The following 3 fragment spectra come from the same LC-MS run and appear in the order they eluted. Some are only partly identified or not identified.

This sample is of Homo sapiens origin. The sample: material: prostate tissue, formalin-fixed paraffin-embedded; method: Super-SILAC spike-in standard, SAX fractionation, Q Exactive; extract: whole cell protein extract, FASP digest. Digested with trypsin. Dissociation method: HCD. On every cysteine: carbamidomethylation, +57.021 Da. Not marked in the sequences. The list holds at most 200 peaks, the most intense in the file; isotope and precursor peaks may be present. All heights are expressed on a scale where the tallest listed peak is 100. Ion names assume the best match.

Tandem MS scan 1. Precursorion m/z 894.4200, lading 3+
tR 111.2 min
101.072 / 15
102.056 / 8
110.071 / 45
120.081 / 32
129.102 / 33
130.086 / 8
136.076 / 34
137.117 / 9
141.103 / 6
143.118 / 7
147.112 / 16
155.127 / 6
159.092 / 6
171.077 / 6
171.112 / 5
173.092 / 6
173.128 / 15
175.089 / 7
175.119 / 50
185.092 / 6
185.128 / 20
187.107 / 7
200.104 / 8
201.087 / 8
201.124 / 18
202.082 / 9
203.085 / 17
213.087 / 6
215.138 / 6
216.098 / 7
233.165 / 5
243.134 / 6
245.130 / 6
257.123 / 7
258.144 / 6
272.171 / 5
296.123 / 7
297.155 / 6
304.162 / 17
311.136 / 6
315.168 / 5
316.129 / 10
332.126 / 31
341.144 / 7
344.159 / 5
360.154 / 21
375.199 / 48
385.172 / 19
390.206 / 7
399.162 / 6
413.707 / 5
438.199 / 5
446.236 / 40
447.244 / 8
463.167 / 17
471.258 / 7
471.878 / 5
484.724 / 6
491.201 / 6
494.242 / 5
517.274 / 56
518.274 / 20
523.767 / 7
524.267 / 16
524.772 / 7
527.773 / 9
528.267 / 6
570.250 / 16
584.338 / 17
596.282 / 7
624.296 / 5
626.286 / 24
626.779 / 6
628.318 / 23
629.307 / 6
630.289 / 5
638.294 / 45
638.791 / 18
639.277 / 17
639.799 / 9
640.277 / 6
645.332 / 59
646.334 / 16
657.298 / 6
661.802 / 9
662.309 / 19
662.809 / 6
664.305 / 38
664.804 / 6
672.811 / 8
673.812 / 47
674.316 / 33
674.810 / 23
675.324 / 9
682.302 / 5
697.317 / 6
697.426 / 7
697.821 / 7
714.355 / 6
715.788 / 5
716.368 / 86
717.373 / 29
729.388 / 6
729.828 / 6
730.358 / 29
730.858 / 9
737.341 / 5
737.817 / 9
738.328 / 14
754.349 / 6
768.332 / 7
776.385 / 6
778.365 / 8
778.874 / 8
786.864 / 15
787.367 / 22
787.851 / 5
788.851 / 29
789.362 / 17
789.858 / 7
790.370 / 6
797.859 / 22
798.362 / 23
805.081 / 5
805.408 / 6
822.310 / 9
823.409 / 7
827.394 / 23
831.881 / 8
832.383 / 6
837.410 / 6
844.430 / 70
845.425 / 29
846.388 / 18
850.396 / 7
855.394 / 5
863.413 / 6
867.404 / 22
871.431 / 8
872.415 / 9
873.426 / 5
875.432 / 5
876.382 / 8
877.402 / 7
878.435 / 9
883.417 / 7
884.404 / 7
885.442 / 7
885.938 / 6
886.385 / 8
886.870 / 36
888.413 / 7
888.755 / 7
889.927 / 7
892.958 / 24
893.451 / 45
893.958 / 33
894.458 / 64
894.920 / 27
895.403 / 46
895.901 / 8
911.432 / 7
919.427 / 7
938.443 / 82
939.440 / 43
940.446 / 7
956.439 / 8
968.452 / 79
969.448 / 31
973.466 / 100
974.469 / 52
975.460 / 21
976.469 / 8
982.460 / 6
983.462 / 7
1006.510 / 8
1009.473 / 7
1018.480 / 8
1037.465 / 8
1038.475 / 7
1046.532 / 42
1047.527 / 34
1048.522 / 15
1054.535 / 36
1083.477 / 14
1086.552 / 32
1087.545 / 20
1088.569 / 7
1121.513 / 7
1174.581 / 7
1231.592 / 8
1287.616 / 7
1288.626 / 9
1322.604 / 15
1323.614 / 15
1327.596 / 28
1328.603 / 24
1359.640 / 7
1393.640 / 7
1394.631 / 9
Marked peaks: imm(Q) at 101.072, imm(E) at 102.056, imm(H) at 110.071, int. IG-CO at 143.118, int. IG at 171.112, int. AE-CO at 173.092, int. SL-CO at 173.128, a2 at 175.089, y1 at 175.119, int. PS at 185.092, int. QA at 200.104, int. AE at 201.087, int. SL at 201.124, b2 at 203.085, int. EI-CO at 215.138, int. EI at 243.134, y2 at 304.162, b3 at 332.126, y3 at 375.199, int. APSE at 385.172, y8-H2O++ at 413.707, y4 at 446.236, y5 at 517.274, y5 M+1 at 518.274, b12++ at 626.286, y6 at 645.332, y6 M+1 at 646.334, b13++ at 661.802, b14++ at 697.317, b14++ M+1 at 697.821, y7 at 716.368, y7 M+1 at 717.373, b7 at 768.332, y8-NH3 at 827.394, y8 at 844.430, y8 M+1 at 845.425, b17-NH3++ at 846.388, y17-H2O++ at 863.413, b8 at 867.404, y17++ at 872.415, prec-H2O+++ at 888.413, prec-H2O+++ M+1 at 888.755, b18++ at 919.427, b9 at 938.443, b9 M+1 at 939.440, b9 M+2 at 940.446, y9-NH3 at 956.439, y9 at 973.466, y9 M+1 at 974.469, y10 at 1086.552, y24-NH3++ at 1231.592, y12 at 1288.626, b13 at 1322.604, b13 M+1 at 1323.614, y13 at 1359.640, b14 at 1393.640, b14 M+1 at 1394.631
Match: MAEIGEHVAPSEAAN(deam)SLEQAQAAAER (favoured); or MAEIGEHVAPSEAANSLEQAQAAAER as its M+1 isotope (outside chance)
Measured neutral mass: 2680.238 Da

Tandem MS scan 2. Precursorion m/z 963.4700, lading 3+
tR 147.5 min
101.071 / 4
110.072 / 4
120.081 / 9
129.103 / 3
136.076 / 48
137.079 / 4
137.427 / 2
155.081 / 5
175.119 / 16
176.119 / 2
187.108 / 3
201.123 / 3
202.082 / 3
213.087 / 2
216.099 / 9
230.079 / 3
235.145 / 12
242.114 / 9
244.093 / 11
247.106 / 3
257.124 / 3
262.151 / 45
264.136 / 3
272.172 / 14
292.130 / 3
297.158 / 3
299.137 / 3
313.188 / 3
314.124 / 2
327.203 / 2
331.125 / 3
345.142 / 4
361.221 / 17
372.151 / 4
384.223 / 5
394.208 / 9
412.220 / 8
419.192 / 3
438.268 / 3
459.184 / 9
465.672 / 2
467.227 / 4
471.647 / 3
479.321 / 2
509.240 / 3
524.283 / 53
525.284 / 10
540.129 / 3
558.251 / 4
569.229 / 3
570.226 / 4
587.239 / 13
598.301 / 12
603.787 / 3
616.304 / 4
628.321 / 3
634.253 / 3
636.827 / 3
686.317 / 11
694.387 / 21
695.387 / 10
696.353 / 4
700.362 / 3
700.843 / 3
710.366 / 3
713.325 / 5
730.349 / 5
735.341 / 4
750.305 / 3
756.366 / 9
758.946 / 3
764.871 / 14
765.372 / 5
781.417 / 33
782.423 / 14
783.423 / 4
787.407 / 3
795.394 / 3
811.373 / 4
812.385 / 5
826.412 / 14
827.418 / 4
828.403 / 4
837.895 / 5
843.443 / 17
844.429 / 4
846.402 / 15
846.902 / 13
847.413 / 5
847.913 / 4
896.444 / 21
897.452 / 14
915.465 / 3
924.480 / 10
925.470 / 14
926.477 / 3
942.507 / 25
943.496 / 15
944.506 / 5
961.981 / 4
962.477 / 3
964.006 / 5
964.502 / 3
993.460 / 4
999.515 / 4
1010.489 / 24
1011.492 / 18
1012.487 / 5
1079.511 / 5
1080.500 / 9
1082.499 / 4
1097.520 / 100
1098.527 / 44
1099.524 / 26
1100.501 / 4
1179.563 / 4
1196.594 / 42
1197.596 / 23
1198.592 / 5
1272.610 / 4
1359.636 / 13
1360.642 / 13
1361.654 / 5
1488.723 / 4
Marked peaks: imm(Q) at 101.071, imm(F) at 120.081, imm(Y) at 136.076, imm(Y) M+1 at 137.079, b2 at 155.081, y1 at 175.119, int. VS at 187.108, int. SN at 202.082, int. GGT at 216.099, int. ND at 230.079, b3 at 242.114, int. DQ at 244.093, int. QQ at 257.124, y2 at 262.151, int. QY-CO at 264.136, int. QY at 292.130, b4 at 299.137, int. NIV at 327.203, int. GGTD at 331.125, int. TDQ at 345.142, y3 at 361.221, int. DQQ at 372.151, a5 at 384.223, b5-H2O at 394.208, b5 at 412.220, y4 at 524.283, y4 M+1 at 525.284, b7-H2O at 598.301, b7 at 616.304, y6 at 694.387, y6 M+1 at 695.387, b8-NH3 at 713.325, b8 at 730.349, y13-H2O++ at 735.341, y7 at 781.417, y7 M+1 at 782.423, y7 M+2 at 783.423, b9-NH3 at 826.412, b9-NH3 M+1 at 827.418, b9 at 843.443, y8 at 896.444, y8 M+1 at 897.452, b10-H2O at 924.480, b10-NH3 at 925.470, b10-NH3 M+1 at 926.477, b10 at 942.507, y9-NH3 at 993.460, b11 at 999.515, y9 at 1010.489, y9 M+1 at 1011.492, y9 M+2 at 1012.487, y20++ at 1079.511, y10-NH3 at 1080.500, y10 at 1097.520, y10 M+1 at 1098.527, y10 M+2 at 1099.524, y11-NH3 at 1179.563, y11 at 1196.594, y11 M+1 at 1197.596, y11 M+2 at 1198.592, b14 at 1272.610, y12 at 1359.636, y12 M+1 at 1360.642, y12 M+2 at 1361.654
Match: GPSGLGFNIVGGTDQQYVSNDSGIYVSR as its M+1 isotope (probable)
Measured neutral mass: 2887.388 Da (M+1 peak)

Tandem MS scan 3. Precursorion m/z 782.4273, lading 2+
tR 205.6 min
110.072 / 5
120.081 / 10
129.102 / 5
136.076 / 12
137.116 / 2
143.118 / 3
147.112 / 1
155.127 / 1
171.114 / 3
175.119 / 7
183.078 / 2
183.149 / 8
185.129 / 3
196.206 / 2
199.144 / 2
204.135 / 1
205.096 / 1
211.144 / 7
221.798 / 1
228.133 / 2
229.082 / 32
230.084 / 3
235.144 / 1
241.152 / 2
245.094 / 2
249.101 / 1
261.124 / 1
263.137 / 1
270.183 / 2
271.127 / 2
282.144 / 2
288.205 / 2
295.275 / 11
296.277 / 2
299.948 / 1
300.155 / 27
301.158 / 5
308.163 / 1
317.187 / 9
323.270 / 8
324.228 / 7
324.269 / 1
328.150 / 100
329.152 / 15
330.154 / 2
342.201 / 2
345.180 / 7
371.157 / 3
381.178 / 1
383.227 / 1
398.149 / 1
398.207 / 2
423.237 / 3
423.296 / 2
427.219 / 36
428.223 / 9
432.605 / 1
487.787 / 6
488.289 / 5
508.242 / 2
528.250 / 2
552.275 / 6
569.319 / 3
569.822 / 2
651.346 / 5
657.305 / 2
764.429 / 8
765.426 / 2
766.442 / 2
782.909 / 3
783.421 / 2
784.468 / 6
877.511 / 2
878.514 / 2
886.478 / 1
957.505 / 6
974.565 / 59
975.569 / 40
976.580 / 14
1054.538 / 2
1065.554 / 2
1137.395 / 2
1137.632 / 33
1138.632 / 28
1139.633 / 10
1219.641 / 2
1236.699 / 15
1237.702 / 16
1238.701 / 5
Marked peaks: imm(F) at 120.081, imm(Y) at 136.076, int. AV-CO at 143.118, int. AV at 171.114, y1 at 175.119, int. PI-CO at 183.149, int. VV at 199.144, int. PI at 211.144, b2 at 229.082, b2 M+1 at 230.084, int. VY-CO at 235.144, int. YP at 261.124, int. VY at 263.137, int. AVV at 270.183, a3 at 300.155, a3 M+1 at 301.158, int. PIL at 324.228, b3 at 328.150, b3 M+1 at 329.152, b3 M+2 at 330.154, int. LVE at 342.201, y3 at 423.237, int. PILV at 423.296, b4 at 427.219, b4 M+1 at 428.223, y8++ at 487.787, y8++ M+1 at 488.289, y4 at 552.275, y9++ at 569.319, y9++ M+1 at 569.822, y5 at 651.346, y6 at 764.429, y6 M+1 at 765.426, y7 at 877.511, y8 at 974.565, y8 M+1 at 975.569, y8 M+2 at 976.580, y9 at 1137.632, y9 M+1 at 1138.632, y9 M+2 at 1139.633, y10 at 1236.699, y10 M+1 at 1237.702, y10 M+2 at 1238.701
Match: (ac)-DAVVYPILVEFTR (secure)
Measured neutral mass: 1562.840 Da